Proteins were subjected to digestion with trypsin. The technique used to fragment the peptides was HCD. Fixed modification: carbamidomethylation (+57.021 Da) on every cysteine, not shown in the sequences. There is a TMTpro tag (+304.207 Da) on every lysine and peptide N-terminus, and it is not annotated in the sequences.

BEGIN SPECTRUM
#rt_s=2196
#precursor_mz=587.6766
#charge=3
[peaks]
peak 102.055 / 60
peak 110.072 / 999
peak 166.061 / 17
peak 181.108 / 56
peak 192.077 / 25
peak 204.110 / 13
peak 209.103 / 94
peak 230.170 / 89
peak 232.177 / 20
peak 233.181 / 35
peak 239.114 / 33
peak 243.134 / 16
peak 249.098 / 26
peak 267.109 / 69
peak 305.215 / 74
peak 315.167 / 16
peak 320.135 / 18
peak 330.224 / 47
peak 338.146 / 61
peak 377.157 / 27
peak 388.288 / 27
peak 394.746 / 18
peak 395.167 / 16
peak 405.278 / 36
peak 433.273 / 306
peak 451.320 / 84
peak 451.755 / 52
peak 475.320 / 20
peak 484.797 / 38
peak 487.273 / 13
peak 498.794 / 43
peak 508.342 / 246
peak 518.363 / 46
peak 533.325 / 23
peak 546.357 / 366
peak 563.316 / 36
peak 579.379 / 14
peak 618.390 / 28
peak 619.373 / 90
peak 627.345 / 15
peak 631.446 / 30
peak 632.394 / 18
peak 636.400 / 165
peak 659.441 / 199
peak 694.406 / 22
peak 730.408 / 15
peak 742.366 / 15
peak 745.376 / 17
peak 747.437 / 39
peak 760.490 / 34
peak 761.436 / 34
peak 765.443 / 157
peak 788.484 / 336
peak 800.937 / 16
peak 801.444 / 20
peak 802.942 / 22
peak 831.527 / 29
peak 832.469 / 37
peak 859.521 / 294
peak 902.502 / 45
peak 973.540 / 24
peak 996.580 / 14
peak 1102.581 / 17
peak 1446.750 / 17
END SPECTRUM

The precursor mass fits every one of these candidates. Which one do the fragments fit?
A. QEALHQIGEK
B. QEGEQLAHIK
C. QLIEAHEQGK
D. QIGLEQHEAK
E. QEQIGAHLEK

QLIEAHEQGK, choice C. A count of matched b and y ions gives 2 for A, 2 for B, 18 for C, 3 for D and 2 for E.

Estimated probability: 0.99
Assigned peaks: 110.072 [imm H] | 546.357 [b2] | 788.484 [b4] | 433.273 [b1] | 859.521 [b5] | 508.342 [y2] | 659.441 [b3] | 636.400 [y3] | 765.443 [y4] | 209.103 [int. AH] | 619.373 [y3-NH3] | 451.320 [y1] | 305.215 [cleaved tag] | 267.109 [int. HE] | 338.146 [int. EAH] | 102.055 [imm E] | 181.108 [int. AH-CO] | 451.755 [y5^2] | 518.363 [a2] | 902.502 [y5] | 498.794 [b6^2] | 747.437 [y4-H2O] | 563.316 [b7^2] | 405.278 [a1] | 760.490 [a4] | 239.114 [int. HE-CO] | 631.446 [a3] | 831.527 [a5] | 618.390 [y3-H2O] | 377.157 [int. HEQ-H2O] | 249.098 [int. HE-H2O] | 973.540 [y6] | 320.135 [int. EAH-H2O] | 1102.581 [y7] | 395.167 [int. HEQ] | 243.134 [int. IE] | 627.345 [b8^2] | 996.580 [b6] | 487.273 [y6^2]
Probable co-eluting peptide: EVVEAHVDQK, 3+, precursor 588.00. Ions: 533.325 [b2] | 579.379 [y2] | 632.394 [b3] | 694.406 [y3] | 761.436 [b4] | 832.469 [b5]